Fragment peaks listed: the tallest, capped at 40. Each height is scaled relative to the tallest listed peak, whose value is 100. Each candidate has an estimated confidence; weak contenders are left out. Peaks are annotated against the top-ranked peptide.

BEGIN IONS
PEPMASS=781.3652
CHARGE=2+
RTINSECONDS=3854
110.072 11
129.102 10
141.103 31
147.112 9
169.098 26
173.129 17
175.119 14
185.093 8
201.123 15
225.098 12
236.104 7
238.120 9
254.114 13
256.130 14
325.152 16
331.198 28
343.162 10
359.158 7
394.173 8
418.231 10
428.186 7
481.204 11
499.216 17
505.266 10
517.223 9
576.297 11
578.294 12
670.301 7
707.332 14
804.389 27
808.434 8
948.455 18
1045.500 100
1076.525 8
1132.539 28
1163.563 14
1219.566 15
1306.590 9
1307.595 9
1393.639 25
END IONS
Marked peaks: 129.10 = y1-H2O, 141.10 = a2, 147.11 = y1, 169.10 = b2, 185.09 = int. PS, 238.12 = b3-H2O, 256.13 = b3, 325.15 = b4-H2O, 331.20 = y3, 343.16 = b4, 359.16 = int. PSSS, 418.23 = y4, 499.22 = b6-H2O, 505.27 = y5, 517.22 = b6, 576.30 = y6, 707.33 = y7, 804.39 = y8, 948.46 = y10, 1045.50 = y11, 1132.54 = y12, 1219.57 = y13, 1306.59 = y14, 1307.60 = y14 iso1, 1393.64 = y15
Peptide: APSSSSPGSPMASSPSK, near certain, 99%
Modifications: none | Formula: C63H104N18O26S | Theoretical neutral mass: 1560.7090 Da | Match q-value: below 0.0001 | Source protein: Golgi-specific brefeldin A-resistance guanine nucleotide exchange factor 1 (Gbf1, Q6DFZ1) | Location: 1778-1794 | Measured neutral mass: 1560.716 Da | Order not shown by the fragments: A1-P2, G8-S9, P15-S16

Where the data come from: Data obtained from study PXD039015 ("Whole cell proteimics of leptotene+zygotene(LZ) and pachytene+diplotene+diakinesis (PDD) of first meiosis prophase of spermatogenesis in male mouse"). Derived from Mus musculus. Peptides were produced with trypsin as the protease. The measurements used Q Exactive Plus as the mass spectrometer and HCD for fragmentation.